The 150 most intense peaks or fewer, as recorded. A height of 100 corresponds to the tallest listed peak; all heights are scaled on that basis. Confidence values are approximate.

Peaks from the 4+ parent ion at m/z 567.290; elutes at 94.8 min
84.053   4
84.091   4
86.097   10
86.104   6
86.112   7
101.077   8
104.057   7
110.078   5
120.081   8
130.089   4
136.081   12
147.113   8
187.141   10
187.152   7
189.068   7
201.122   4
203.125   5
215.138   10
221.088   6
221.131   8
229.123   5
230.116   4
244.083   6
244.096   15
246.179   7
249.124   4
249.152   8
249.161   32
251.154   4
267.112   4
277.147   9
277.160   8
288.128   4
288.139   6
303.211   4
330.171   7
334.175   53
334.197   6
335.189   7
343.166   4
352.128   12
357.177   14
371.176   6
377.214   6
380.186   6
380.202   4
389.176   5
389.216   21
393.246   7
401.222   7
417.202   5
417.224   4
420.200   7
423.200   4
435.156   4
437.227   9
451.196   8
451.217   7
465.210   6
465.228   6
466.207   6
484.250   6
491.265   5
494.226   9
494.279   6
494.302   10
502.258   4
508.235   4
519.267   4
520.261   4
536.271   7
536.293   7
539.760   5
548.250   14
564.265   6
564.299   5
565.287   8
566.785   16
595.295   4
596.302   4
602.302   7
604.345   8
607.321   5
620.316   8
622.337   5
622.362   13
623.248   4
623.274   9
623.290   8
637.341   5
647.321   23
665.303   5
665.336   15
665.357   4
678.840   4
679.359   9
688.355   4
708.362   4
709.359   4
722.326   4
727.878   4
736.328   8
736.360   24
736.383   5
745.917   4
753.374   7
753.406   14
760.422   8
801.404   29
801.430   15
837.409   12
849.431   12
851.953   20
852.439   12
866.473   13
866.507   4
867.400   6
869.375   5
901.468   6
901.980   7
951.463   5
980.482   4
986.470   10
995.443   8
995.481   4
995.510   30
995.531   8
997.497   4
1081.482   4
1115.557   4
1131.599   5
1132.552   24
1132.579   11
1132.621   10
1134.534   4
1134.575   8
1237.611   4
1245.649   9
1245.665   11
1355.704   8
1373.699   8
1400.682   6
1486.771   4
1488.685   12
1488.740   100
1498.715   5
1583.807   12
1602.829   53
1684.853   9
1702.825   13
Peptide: LYGMVTLDQIHEIMQTFVK (confidence 0.99)
Calculated monoisotopic mass: 2265.1537 Da; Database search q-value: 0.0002; Species: Helicobacter pylori
Annotated peaks: {"147.113": "y1", "246.179": "y2", "393.246": "y3", "494.302": "y4", "622.362": "y5", "753.406": "y6", "866.473": "y7", "995.531": "y8", "1132.579": "y9", "1245.665": "y10", "1373.699": "y11", "1488.740": "y12", "801.430": "y13^2", "851.953": "y14^2", "901.468": "y15^2", "995.510": "y17^2", "277.160": "b2", "334.175": "b3", "465.210": "b4", "665.336": "b6", "1134.575": "b10", "1400.682": "b12", "604.345": "y5-18", "736.360": "y6-17", "1115.557": "y9-17", "1355.704": "y11-18", "678.840": "y11-17^2", "1583.807": "y13-18", "1684.853": "y14-18", "647.321": "b6-18", "249.161": "a2", "637.341": "a6", "189.068": "internal GM", "201.122": "internal VT", "215.138": "internal TL", "249.124": "internal TF", "288.139": "internal GMV", "357.177": "internal LDQ", "86.097": "imm. L/I", "120.081": "imm. F"}

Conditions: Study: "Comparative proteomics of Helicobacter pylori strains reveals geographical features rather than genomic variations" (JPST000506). Sample details: organism: Helicobacter pylori. Enzyme used for proteolysis: trypsin.